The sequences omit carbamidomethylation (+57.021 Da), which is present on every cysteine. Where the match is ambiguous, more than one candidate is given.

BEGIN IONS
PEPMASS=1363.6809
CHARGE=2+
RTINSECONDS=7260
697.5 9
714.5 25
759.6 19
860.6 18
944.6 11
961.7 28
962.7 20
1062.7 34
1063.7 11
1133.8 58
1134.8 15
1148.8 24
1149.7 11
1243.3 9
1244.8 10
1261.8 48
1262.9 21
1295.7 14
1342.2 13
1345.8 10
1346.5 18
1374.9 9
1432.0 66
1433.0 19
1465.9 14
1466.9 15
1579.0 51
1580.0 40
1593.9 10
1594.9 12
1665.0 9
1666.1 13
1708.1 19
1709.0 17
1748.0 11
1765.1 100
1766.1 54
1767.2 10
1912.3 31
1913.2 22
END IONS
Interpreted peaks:
* 759.6 = y_6
* 860.6 = y_7
* 961.7 = y_8
* 1062.7 = y_9
* 1133.8 = y_10
* 1261.8 = y_11
* 1374.9 = y_12
* 1432.0 = y_13
* 1579.0 = y_14
* 1708.1 = y_15
* 1765.1 = y_16
* 1912.3 = y_17
* 714.5 = b_7
* 1148.8 = b_11
* 1295.7 = b_12
* 1465.9 = b_14
* 1593.9 = b_15
* 1665.0 = b_16
* 1244.8 = y_11-NH3
* 1243.3 = y_23-H2O++
* 697.5 = b_7-NH3
* 944.6 = b_9-H2O or y_8-NH3
* 1748.0 = b_17-H2O or y_16-NH3
* 1063.7 = y_9 13C
* 1134.8 = y_10 13C
* 1149.7 = b_11 13C
* 1262.9 = y_11 13C
* 1433.0 = y_13 13C
* 1466.9 = b_14 13C
* 1580.0 = y_14 13C
* 1594.9 = b_15 13C
* 1709.0 = y_15 13C
* 1913.2 = y_17 13C
Leading candidate: SK[+8.0142]GGNYVTFGEFGLQATTTSWITSR[+10.0083] (confidence 0.99)
Modified residues: a heavy SILAC label on K2 and a heavy SILAC label on R25
Molecular formula: C109[13C]12H182N26[15N]6O39
Calculated monoisotopic mass: 2725.3467 Da
Error: +0.2 ppm
Backbone bonds with an ion: 13 of 24
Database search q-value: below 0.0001
Source protein: Large ribosomal subunit protein uL16 (rplP, A6QJ85)
Protein positions: 21-45
Protein's organism: Staphylococcus aureus
Observed mass: 2725.347 Da
Order not fixed by the main ion series: S1-V7, S20-R25

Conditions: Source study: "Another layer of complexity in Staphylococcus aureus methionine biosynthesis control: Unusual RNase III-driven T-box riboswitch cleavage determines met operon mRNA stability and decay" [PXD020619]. The sample originates from Staphylococcus aureus subsp. aureus str. Newman. Digestion was done with trypsin. Dissociation method: CID. Fragment masses are of low resolution, good to about 0.5 m/z.